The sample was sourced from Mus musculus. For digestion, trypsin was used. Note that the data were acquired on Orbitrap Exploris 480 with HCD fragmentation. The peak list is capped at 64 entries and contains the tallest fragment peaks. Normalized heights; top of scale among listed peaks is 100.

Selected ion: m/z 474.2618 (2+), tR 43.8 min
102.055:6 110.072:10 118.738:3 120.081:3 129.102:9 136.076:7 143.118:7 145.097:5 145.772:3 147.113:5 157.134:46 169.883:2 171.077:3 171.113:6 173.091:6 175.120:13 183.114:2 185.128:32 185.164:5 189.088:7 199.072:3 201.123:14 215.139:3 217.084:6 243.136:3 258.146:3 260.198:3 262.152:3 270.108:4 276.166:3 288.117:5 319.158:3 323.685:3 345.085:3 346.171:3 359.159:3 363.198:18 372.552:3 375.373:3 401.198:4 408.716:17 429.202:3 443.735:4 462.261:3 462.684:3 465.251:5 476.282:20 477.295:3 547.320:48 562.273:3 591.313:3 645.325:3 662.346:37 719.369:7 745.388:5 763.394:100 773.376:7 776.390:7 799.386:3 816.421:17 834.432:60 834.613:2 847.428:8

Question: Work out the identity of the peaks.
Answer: y7 (763.394), y8 (834.432), y5 (547.320), a2 (157.134), y6 (662.346), b2 (185.128), y4 (476.282), y3 (363.198), y8-H2O (816.421), y8-H2O²⁺ (408.716), LS internal (201.123), y1 (175.120), ST internal (189.088), AT internal (173.091), ATD internal (288.117), AT-CO internal (145.097), y7-H2O (745.388), precursor-H2O²⁺ (465.251), ATD-H2O internal (270.108), y3-NH3 (346.171), y6-NH3 (645.325), y2 (276.166), ST-H2O internal (171.077), LS-H2O internal (183.114)

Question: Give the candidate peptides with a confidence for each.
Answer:
1) IATDALSTR, 99%

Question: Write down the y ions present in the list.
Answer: y1, y2, y3, y4, y5, y6, y7 and y8.

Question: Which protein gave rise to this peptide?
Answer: Mast cell carboxypeptidase A (Cpa3, P15089), residues 333 to 341.

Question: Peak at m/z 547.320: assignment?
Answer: The identity of the m/z 547.320 peak is y5: the last 5 residues (ALSTR), charge 1+.